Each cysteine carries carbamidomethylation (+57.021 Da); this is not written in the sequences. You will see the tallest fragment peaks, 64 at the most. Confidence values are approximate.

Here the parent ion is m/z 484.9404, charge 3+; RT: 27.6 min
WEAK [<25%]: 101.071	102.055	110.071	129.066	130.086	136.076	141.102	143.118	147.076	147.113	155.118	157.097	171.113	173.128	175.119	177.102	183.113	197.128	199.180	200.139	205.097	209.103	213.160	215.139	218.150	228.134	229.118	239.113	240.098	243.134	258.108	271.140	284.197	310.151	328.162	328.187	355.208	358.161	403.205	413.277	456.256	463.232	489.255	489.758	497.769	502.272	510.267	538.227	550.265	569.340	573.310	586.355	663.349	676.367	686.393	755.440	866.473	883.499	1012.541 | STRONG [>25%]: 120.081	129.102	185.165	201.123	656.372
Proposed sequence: LVDIEQVSLTHAK
Est. probability: 0.99
Modified residues: none; Share of listed intensity explained: 65%; Bond coverage: 11 of 12; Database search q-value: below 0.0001; From protein: DNA-directed RNA polymerase subunit alpha (rpoA, B6EPU9)
Labelled peaks:
147.113 → y1
218.150 → y2
355.208 → y3
456.256 → y4
569.340 → y5
656.372 → y6
755.440 → y7
883.499 → y8
1012.541 → y9
213.160 → b2
328.187 → b3
129.102 → y1-H2O
130.086 → y1-NH3
200.139 → y2-H2O
201.123 → y2-NH3
497.769 → y9-H2O++
185.165 → a2
197.128 → internal-LT-H2O
209.103 → internal-HA
215.139 → internal-LT
228.134 → internal-QV
229.118 → internal-DI
239.113 → internal-TH
240.098 → internal-EQ-H2O
243.134 → internal-IE
258.108 → internal-EQ
310.151 → internal-THA
358.161 → internal-DIE
101.071 → imm Q
102.055 → imm E
110.071 → imm H

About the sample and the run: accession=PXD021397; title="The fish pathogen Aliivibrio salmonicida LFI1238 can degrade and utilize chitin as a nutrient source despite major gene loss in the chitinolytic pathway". Organism(s): Aliivibrio salmonicida LFI1238. Conditions of this sample: strain: LFI1238; medium: minimal medium with 1% beta-chitin as sole carbon source; time: mid-exponential phase. Proteins were digested with trypsin. These are HCD spectra acquired on Q Exactive.